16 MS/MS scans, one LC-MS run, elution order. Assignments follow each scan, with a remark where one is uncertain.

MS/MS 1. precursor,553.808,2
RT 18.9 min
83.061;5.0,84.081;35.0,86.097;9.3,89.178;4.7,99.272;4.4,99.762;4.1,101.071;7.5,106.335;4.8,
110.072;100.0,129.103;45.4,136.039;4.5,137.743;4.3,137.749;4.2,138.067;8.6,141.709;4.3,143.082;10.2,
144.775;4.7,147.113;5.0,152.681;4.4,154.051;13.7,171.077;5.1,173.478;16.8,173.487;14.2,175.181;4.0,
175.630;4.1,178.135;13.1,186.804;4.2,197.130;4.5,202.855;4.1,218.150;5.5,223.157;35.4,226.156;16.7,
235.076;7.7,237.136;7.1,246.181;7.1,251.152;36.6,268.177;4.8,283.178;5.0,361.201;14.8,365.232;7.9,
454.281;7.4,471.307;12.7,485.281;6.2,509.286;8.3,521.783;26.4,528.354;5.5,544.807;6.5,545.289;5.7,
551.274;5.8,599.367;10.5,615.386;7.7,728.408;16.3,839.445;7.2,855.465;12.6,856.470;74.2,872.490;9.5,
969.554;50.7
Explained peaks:
84.081 immonium K-NH3
86.097 immonium L/I
101.071 immonium Q
110.072 immonium H
218.150 y2
223.157 a2
251.152 b2
361.201 b3-H2O
454.281 y4-NH3
471.307 y4
485.281 y8²⁺
509.286 b8²⁺
544.807 precursor-H2O²⁺
599.367 y5
728.408 y6
839.445 y7-NH3
856.470 y7
969.554 y8
Leading candidate: HLQEQPRKA
Posterior probability: 99%
Not ruled out: none in contention
Modified residues: none; Monoisotopic mass: 1105.5992 Da

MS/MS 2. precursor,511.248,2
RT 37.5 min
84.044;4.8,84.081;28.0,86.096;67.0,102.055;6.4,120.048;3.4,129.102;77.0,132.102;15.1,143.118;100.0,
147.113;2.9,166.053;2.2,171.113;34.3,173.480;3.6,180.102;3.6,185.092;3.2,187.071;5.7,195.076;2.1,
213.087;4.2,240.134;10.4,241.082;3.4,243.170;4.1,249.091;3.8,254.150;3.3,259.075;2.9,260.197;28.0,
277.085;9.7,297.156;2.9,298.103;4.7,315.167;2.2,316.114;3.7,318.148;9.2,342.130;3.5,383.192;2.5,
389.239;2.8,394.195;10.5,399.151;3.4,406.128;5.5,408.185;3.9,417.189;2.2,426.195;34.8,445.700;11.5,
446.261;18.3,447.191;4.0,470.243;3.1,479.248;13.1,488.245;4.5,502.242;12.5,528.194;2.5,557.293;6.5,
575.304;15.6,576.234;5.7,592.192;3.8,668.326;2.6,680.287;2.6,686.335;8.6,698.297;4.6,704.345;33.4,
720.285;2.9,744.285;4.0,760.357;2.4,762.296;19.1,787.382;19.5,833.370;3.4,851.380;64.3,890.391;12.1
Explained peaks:
84.044 immonium E-H2O
84.081 immonium K-NH3
86.096 immonium L/I
102.055 immonium E
132.102 y1
143.118 a2
171.113 b2
187.071 internal-EG
243.170 y2-NH3
249.091 internal-M[Oxidation]E-CO
254.150 b3-CH4SO
259.075 internal-M[Oxidation]E-H2O
260.197 y2
277.085 internal-M[Oxidation]E
297.156 internal-GEK-H2O
298.103 internal-EEG-H2O
315.167 internal-GEK
316.114 internal-EEG
318.148 b3
383.192 b4-CH4SO
389.239 y3
394.195 y7-CH4SO²⁺
406.128 internal-M[Oxidation]EE
417.189 y7-H2O²⁺
426.195 y7²⁺
445.700 b8²⁺
446.261 y4
447.191 b4
479.248 precursor-CH4SO²⁺
502.242 precursor-H2O²⁺
557.293 y5-H2O
575.304 y5
576.234 b5
686.335 y6-H2O
698.297 b7-CH4SO
704.345 y6
744.285 b7-H2O
762.296 b7
787.382 y7-CH4SO
833.370 y7-H2O
851.380 y7
890.391 b8
Leading candidate: GLM[Oxidation]EEGEKL
Posterior probability: 99%
Not ruled out: none in contention
Modified residues: oxidation on M3; Monoisotopic mass: 1020.4798 Da

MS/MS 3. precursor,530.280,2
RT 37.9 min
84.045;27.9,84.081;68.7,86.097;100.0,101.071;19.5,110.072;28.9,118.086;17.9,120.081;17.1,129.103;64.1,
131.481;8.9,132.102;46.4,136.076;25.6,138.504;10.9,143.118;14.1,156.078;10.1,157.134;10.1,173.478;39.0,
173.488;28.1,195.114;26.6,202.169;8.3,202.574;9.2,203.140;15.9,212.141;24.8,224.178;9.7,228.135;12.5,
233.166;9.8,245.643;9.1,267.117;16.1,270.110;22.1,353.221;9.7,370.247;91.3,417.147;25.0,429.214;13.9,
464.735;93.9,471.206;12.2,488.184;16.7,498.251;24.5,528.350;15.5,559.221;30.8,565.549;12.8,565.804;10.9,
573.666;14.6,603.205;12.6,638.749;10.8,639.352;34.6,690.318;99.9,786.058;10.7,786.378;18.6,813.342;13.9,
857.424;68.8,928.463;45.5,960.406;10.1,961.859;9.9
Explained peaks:
84.045 immonium Q-NH3
84.081 immonium K-NH3
86.097 immonium L/I
101.071 immonium Q
132.102 y1
203.140 y2
224.178 b2-H2O
270.110 internal-PGD
353.221 b3-NH3
370.247 b3
417.147 internal-PGDM[Oxidation]
429.214 b8²⁺
464.735 b9²⁺
488.184 internal-PGDM[Oxidation]A
559.221 internal-PGDM[Oxidation]AA
639.352 b6
690.318 y7
786.378 b7
857.424 b8
928.463 b9
Leading candidate: KLQPGDM[Oxidation]AAI
Posterior probability: 95%
Not ruled out: none in contention
Modified residues: oxidation on M7; Monoisotopic mass: 1058.5430 Da

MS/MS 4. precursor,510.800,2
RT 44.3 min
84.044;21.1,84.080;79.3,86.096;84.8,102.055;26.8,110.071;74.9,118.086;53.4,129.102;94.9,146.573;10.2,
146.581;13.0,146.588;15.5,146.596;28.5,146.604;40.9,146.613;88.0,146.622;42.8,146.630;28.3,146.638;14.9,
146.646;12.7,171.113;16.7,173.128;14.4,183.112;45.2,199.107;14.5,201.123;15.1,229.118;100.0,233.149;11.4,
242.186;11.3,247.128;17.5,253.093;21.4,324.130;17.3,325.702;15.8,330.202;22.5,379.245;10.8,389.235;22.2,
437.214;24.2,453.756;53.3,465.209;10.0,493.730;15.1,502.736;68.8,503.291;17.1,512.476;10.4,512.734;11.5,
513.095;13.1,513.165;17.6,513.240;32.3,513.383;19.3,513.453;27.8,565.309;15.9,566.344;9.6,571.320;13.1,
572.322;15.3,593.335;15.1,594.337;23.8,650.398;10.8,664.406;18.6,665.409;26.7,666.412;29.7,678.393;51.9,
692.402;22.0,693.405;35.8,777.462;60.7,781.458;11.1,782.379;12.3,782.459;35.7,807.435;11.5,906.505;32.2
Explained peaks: no assignments
Leading candidate: no peptide assigned

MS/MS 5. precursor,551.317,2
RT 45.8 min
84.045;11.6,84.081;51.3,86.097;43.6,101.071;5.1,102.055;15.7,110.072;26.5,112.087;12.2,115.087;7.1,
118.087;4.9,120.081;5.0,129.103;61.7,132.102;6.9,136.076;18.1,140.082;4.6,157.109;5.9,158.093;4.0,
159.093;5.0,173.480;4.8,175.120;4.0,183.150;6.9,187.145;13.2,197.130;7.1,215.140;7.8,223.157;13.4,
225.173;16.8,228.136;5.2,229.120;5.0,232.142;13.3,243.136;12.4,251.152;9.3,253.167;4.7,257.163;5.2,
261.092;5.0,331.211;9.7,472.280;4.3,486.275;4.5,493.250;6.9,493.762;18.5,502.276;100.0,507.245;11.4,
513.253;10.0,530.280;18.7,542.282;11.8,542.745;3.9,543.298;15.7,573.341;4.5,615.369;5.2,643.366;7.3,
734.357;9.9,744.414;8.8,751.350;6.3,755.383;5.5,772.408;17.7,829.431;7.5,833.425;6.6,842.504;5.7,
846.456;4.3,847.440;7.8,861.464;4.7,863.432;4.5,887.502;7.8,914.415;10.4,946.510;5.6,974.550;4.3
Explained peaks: no assignments
Leading candidate: none found

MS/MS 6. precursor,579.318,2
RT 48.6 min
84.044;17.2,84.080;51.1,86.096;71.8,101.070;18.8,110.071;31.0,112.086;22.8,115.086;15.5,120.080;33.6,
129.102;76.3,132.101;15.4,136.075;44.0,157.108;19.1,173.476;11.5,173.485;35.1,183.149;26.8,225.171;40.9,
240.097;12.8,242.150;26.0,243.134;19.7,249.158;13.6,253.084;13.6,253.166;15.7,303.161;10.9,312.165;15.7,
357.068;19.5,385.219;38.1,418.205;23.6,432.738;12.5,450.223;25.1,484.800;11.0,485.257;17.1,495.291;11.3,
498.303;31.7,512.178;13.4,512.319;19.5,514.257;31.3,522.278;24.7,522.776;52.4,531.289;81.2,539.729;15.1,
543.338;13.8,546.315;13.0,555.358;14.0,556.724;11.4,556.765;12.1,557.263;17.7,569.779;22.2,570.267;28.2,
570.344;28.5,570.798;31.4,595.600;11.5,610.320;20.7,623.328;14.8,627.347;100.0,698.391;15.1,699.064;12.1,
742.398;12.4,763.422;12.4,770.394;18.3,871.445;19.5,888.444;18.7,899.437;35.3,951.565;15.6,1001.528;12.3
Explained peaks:
84.044 immonium E-H2O
86.096 immonium L/I
112.086 immonium R-NH3
132.101 y1
253.166 b2-NH3
485.257 b8²⁺
495.291 b4-NH3
512.319 b4
514.257 y5-NH3
531.289 y5
610.320 b5-NH3
627.347 b5
698.391 b6
888.444 y8
1001.528 y9
Leading candidate: RLLEDARDGL
Posterior probability: 98%
Not ruled out: none in contention
Modified residues: none; Monoisotopic mass: 1156.6200 Da

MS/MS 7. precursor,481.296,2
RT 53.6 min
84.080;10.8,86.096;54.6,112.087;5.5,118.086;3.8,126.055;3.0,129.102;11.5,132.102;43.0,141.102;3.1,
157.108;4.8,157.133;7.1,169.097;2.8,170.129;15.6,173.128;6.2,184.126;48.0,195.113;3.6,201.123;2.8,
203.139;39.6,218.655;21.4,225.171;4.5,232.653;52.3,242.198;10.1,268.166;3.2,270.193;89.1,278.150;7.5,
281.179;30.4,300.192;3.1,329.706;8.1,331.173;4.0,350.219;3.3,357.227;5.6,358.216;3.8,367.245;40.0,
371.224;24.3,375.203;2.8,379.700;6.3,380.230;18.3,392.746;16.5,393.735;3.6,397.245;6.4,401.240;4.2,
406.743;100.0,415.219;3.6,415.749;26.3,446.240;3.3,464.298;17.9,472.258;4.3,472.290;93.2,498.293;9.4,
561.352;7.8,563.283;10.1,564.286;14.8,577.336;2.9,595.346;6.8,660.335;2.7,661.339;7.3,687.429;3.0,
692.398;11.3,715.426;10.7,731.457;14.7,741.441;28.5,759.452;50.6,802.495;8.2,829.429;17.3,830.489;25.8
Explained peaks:
86.096 immonium L/I
112.087 immonium R-NH3
169.097 y2-H2O
232.653 b4²⁺
242.198 a2
270.193 b2
281.179 b5²⁺
300.192 y3
350.219 b3-NH3
367.245 b3
401.240 y4
464.298 b4
472.290 precursor-H2O²⁺
498.293 y5
561.352 b5
577.336 y6-H2O
595.346 y6
692.398 y7
Leading candidate: RLPPPTLAP
Posterior probability: 85%
Not ruled out: none in contention
Modified residues: none; Monoisotopic mass: 960.5757 Da

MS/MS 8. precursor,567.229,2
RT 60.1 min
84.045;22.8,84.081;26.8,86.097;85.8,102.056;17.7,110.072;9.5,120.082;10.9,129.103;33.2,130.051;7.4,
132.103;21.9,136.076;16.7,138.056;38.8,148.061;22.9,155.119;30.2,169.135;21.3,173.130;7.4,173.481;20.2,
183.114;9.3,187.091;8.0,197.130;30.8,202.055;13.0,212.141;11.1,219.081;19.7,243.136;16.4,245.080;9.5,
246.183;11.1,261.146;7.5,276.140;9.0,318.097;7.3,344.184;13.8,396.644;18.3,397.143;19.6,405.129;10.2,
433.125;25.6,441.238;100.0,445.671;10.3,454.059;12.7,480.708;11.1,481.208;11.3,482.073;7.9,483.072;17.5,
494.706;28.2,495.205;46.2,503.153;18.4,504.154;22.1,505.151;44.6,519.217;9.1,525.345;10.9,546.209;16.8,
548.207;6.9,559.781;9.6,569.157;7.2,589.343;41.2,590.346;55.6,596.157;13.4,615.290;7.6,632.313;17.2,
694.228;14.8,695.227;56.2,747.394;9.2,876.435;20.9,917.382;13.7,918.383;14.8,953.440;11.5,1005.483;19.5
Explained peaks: no assignments
Leading candidate: unidentified

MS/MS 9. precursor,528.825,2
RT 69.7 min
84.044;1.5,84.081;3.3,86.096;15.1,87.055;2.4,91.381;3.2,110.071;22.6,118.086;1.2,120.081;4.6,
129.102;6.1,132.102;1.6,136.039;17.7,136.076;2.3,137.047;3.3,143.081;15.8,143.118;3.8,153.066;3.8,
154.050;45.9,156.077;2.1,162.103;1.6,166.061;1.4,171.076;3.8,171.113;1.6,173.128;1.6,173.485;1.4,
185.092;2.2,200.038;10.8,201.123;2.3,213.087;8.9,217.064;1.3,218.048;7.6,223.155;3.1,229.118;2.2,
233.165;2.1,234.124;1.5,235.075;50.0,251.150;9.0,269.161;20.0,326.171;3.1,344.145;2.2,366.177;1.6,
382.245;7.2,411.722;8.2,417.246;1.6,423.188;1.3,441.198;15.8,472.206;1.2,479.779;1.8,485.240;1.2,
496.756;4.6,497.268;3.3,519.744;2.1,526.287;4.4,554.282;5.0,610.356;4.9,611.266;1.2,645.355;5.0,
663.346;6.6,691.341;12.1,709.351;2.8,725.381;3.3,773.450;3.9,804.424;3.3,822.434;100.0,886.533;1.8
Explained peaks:
84.044 immonium E-H2O
84.081 immonium K-NH3
86.096 immonium L/I
132.102 y1
143.118 a2
171.113 b2
417.246 y3
645.355 y5
773.450 y6
886.533 y7
Leading candidate: GLLKDIREL
Posterior probability: 55%
Not ruled out: none in contention

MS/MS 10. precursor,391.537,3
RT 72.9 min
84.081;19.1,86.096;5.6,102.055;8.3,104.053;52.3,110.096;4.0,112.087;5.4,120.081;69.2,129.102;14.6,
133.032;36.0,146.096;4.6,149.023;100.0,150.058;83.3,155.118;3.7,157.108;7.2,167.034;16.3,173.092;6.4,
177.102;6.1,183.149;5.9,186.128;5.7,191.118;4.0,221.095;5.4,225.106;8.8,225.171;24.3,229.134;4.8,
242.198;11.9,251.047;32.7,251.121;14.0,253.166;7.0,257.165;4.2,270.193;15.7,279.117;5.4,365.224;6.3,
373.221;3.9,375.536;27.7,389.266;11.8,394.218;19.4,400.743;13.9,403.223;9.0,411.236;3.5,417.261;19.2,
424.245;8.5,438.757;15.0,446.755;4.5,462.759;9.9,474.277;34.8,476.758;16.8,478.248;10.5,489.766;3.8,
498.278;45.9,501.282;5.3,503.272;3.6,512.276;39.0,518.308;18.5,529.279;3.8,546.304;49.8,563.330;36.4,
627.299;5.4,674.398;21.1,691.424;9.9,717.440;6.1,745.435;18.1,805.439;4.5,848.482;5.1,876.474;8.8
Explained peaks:
84.081 immonium K-NH3
86.096 immonium L/I
102.055 immonium E
104.053 immonium M
112.087 immonium R-NH3
120.081 immonium F
150.058 y1
221.095 y2
242.198 a2
251.121 internal-MF-CO
253.166 b2-NH3
270.193 b2
279.117 internal-MF
389.266 a3
394.218 b6-H2O²⁺
403.223 b6²⁺
417.261 b3
476.758 b7²⁺
478.248 internal-KMFA
503.272 b8-H2O²⁺
512.276 b8²⁺
518.308 a4
529.279 b4-NH3
546.304 b4
627.299 y5
674.398 b5
805.439 b6
Leading candidate: RIFEKMFAM
Posterior probability: 99%
Not ruled out: none in contention
Modified residues: none; Monoisotopic mass: 1171.5882 Da

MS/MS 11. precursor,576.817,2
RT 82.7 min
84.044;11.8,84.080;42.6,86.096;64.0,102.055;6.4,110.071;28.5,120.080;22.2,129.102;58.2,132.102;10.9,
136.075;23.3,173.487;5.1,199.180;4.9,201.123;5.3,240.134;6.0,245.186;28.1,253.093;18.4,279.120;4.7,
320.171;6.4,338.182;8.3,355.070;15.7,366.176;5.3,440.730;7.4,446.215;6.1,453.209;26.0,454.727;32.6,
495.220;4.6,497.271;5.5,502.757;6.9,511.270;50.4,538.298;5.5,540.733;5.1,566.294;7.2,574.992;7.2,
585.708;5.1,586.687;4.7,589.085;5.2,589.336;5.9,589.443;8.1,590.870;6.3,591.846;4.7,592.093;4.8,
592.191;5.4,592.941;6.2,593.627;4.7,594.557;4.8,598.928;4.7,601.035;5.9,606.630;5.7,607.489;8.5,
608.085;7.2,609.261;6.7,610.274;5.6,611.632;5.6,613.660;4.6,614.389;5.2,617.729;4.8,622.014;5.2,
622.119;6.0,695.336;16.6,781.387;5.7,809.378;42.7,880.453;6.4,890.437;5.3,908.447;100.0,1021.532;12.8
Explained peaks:
84.044 immonium E-H2O
86.096 immonium L/I
102.055 immonium E
110.071 immonium H
132.102 y1
201.123 b2
245.186 y2
253.093 internal-HD
320.171 b3-H2O
338.182 b3
366.176 internal-IHD
446.215 b8-NH3²⁺
453.209 b4
454.727 b8²⁺
495.220 internal-HDIE
502.757 b9-NH3²⁺
511.270 b9²⁺
538.298 a5
566.294 b5
695.336 b6
781.387 a7
809.378 b7
880.453 a8
890.437 b8-H2O
908.447 b8
1021.532 b9
Leading candidate: SIHDIENVLL
Posterior probability: 99%
Not ruled out: none in contention
Modified residues: none; Monoisotopic mass: 1151.6186 Da

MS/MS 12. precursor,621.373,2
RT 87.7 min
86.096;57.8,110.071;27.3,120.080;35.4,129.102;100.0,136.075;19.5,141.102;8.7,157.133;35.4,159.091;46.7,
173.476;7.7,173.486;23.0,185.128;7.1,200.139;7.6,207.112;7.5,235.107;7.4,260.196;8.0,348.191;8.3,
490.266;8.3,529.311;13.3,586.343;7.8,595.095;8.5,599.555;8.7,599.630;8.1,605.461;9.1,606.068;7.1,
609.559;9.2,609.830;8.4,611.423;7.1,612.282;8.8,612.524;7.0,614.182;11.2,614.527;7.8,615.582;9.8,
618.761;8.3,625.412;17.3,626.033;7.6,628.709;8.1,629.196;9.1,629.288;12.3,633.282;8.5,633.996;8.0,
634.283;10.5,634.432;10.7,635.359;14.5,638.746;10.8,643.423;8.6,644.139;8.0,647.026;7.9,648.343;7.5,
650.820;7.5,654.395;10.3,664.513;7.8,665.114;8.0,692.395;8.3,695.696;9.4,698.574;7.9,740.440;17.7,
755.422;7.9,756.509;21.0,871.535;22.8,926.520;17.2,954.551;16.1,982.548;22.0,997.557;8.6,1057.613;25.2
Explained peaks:
86.096 immonium L/I
157.133 a2
159.091 immonium W
185.128 b2
260.196 y2
529.311 y8²⁺
643.423 y5
755.422 b6
756.509 y6
871.535 y7
954.551 a8
982.548 b8
1057.613 y8
Leading candidate: ALWDLRNLKL
Posterior probability: 98%
Not ruled out: none in contention
Modified residues: none; Monoisotopic mass: 1240.7292 Da

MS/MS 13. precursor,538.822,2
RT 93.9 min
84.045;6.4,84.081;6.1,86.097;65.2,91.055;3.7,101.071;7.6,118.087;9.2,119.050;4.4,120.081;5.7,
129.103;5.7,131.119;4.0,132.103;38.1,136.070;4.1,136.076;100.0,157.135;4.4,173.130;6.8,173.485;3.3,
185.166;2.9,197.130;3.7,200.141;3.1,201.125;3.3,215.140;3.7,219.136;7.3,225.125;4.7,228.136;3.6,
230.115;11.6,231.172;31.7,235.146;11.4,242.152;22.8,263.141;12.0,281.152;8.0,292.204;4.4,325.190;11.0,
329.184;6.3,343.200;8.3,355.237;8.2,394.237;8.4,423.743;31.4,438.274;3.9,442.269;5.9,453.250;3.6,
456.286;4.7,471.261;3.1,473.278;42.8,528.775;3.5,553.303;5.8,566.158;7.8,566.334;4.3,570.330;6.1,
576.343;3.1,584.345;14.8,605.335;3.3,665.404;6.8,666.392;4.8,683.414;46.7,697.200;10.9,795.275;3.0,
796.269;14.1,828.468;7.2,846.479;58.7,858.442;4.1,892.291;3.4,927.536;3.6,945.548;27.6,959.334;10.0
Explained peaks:
84.045 immonium Q-NH3
86.097 immonium L/I
101.071 immonium Q
132.103 y1
136.076 immonium Y
197.130 b2-H2O
200.141 internal-QV-CO
215.140 b2
228.136 internal-QV
231.172 y2
235.146 internal-YV-CO
242.152 internal-LQ
263.141 internal-YV
355.237 internal-ILQ
394.237 y3
438.274 b4-H2O
456.286 b4
665.404 b6-H2O
666.392 b6-NH3
683.414 b6
828.468 b7-H2O
846.479 b7
927.536 b8-H2O
945.548 b8
Leading candidate: TILQVQYVL
Posterior probability: 75%
Not ruled out: TILQQVYVL (10%)
The peaks leave doubt about the order of one residue pair.

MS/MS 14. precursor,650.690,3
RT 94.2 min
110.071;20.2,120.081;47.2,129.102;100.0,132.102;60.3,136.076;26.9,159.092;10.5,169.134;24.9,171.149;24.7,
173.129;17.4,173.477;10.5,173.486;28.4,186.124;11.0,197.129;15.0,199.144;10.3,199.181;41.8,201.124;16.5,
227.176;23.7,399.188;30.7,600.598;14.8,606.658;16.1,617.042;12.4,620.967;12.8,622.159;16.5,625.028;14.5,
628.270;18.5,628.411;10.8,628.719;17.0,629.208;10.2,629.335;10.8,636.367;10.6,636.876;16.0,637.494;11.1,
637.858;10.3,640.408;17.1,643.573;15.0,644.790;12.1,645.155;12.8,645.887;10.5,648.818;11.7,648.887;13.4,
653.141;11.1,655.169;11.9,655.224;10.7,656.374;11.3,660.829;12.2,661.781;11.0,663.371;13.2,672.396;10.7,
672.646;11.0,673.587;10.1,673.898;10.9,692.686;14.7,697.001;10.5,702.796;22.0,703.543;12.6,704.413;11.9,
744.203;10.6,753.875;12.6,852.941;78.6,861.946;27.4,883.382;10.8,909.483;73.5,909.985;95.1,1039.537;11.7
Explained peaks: no assignments
Leading candidate: no reliable match

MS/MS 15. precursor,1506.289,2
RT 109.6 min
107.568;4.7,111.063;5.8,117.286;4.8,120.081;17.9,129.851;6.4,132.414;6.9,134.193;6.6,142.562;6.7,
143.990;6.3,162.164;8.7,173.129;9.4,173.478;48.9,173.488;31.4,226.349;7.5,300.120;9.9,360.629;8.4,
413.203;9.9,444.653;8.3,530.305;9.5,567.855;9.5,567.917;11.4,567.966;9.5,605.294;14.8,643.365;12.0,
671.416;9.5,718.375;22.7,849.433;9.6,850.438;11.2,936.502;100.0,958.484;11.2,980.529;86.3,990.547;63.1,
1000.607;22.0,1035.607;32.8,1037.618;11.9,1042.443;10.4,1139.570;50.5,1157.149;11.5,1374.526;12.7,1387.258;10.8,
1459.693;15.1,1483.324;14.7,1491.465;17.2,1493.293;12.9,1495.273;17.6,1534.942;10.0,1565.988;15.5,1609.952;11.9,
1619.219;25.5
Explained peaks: no assignments
Leading candidate: no reliable match

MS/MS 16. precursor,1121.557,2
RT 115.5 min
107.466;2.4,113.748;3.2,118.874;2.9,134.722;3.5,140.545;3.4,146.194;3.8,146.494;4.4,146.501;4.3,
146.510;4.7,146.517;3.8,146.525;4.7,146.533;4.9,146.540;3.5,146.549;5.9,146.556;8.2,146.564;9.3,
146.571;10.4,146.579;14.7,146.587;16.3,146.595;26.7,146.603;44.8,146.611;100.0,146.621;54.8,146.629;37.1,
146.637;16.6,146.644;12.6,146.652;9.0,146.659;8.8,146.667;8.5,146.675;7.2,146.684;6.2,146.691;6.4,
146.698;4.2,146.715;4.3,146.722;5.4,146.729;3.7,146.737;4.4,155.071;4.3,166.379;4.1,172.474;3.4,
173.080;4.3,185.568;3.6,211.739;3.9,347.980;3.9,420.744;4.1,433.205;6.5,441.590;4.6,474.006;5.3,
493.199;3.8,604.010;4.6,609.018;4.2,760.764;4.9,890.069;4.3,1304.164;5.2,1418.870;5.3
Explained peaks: no assignments
Leading candidate: no confident match

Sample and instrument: Taxon: Homo sapiens. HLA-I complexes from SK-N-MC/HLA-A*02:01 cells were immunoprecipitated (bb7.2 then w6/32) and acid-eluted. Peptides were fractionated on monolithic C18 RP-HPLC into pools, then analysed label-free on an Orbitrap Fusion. Sample details: run type: fraction series; strain: SK-N-MC expressing HLA-A*02:01; material: cells; health: Ewing sarcoma; treatment: interferon gamma; dose: 100 IU/mL; time: 24 h; extract: HLA class I peptides (bb7.2 immunoprecipitation); fraction: 8. No protease was added before measurement. Spectra were recorded on Orbitrap Fusion using HCD fragmentation.